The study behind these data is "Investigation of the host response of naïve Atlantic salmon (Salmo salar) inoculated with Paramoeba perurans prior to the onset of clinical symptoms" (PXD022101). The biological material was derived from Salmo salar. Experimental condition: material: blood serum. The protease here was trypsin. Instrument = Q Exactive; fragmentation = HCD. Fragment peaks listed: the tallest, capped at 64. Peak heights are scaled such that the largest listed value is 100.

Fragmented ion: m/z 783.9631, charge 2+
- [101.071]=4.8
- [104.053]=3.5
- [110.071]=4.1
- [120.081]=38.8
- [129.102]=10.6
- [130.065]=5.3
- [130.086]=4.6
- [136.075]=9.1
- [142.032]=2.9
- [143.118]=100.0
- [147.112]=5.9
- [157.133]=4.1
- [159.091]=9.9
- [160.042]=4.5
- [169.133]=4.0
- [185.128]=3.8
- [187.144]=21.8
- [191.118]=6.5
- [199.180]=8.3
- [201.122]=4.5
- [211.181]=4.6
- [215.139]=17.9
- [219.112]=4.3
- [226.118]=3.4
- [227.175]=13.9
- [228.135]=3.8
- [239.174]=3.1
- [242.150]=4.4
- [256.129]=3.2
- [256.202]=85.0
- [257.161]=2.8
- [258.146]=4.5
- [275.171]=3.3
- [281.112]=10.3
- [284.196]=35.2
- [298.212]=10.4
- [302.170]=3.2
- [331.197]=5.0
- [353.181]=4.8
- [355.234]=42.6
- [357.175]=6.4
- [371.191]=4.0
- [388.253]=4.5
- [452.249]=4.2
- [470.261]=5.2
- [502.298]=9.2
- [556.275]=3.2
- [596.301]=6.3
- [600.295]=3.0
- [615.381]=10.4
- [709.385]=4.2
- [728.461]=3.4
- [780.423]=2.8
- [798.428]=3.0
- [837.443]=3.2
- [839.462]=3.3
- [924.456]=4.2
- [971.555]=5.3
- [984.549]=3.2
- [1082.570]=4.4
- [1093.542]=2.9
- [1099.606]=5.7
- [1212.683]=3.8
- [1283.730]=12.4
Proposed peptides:
- [+57.0215]-IIAIQNEILNLQK, 75%
Ions assigned: y1 147.112 | y2 275.171 | y3 388.253 | y4 502.298 | y5 615.381 | y6 728.461 | y8 971.555 | y9 1099.606 | y10 1212.683 | y11 1283.730 | b2 284.196 | b3 355.234 | b7 839.462 | y1-H2O 129.102 | y1-NH3 130.086 | y2-H2O 257.161 | y2-NH3 258.146 | y9-NH3 1082.570 | a1 143.118 | a2 256.202 | internal-IA-CO 157.133 | internal-IA 185.128 | internal-IL-CO 199.180 | internal-IL 227.175 | internal-LN 228.135 | internal-IQ 242.150 | internal-IAI 298.212 | internal-NEI 357.175 | internal-NEIL 470.261 | imm Q 101.071